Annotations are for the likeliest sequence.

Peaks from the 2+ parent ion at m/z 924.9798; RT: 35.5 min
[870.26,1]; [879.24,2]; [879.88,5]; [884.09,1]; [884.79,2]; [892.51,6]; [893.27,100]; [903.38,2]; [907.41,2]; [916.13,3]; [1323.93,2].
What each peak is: parent-18^2 at 916.13
Putative IDs:
* M[+15.9949]RLNIILEC[+57.0215]VETGER 0.60
Observed mass: 1847.945 Da

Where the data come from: This sample is of Trichococcus patagoniensis origin. The protein sample was treated with trypsin for digestion. The peptide ions were fragmented by CID; the mass spectrometer was LTQ Orbitrap. Fragment tolerance: 0.5 m/z.